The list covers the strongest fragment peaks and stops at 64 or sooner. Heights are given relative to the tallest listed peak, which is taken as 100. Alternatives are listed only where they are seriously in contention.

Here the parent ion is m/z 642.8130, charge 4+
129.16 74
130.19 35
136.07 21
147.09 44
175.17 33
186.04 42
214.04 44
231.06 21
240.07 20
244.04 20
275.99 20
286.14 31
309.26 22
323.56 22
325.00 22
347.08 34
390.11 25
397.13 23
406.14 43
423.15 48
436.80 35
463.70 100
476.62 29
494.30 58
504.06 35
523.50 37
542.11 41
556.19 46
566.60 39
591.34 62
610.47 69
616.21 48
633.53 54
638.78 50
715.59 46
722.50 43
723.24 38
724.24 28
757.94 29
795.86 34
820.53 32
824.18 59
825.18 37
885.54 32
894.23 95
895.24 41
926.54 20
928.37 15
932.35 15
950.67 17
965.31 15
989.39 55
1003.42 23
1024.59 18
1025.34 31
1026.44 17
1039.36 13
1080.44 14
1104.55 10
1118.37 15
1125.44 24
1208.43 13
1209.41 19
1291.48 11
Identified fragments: y1 = 175.17, y2 = 275.99, y3 = 347.08, y4 = 494.30, y6 = 722.50, y7^2+ = 390.11, y8 = 894.23, y9 = 965.31, y10 = 1080.44, y11 = 1208.43, y12^3+ = 436.80, y13^2+ = 723.24, b2 = 286.14, b3 = 423.15, b8 = 926.54, b8^2+ = 463.70, b7^2+ or b3-NH3 = 406.14, b9 or y19^2+ = 1025.34, y8 13C = 895.24
Peptide: ERHPGSFDVVHVKDAN(deam)GNNFATR [80%]; alternatively ERHPGSFDVVHVKDANGNN(deam)FATR [10%]; alternatively ERHPGSFDVVHVKDANGN(deam)NFATR [5%]
The site of the modification is ambiguous.

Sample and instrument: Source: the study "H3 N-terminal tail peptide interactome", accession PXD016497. The sample analysed here came from Xenopus laevis. Experimental condition: material: egg extract; extract: biotinylated H3.3 N-terminal tail peptide pull-down, streptavidin beads. Protease: trypsin. Mass spectrometer: Orbitrap Fusion. Fragmentation method: HCD. Expect fragment mass errors of up to 0.5 m/z.